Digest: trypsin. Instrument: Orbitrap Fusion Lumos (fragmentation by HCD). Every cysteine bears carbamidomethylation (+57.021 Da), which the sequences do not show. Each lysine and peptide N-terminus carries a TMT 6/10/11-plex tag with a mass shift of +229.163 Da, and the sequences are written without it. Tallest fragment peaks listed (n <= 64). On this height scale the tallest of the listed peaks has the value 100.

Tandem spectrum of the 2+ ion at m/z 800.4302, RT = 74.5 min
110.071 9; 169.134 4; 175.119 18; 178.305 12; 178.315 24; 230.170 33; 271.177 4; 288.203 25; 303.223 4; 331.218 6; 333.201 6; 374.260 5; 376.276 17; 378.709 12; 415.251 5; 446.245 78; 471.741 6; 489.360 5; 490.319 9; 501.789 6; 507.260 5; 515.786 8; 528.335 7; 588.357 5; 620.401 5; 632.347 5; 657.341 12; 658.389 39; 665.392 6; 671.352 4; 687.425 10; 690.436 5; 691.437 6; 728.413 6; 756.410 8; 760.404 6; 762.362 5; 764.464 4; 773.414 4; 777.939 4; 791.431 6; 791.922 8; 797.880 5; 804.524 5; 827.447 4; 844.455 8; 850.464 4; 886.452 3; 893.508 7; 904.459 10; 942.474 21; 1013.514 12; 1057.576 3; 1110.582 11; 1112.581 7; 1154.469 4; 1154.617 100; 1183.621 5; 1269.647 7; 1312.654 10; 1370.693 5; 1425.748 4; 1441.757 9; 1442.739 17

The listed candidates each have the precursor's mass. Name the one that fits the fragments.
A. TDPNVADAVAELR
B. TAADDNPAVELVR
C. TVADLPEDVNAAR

Candidate A. Matched b and y ions by option: 18 for A, 4 for B and 4 for C.

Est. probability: 0.99
Ions assigned:
y1: 175.119
cleaved tag: 230.170
y2-NH3: 271.177
y2: 288.203
a1: 303.223
b1: 331.218
b2: 446.245
b4: 657.341
y6: 658.389
a5: 728.413
b5: 756.410
y7: 773.414
precursor-H2O(2+): 791.431
precursor-NH3(2+): 791.922
b6: 827.447
y8: 844.455
b7: 942.474
b8: 1013.514
b9: 1112.581
y11: 1154.617
b10: 1183.621
y12: 1269.647
b11: 1312.654
b12: 1425.748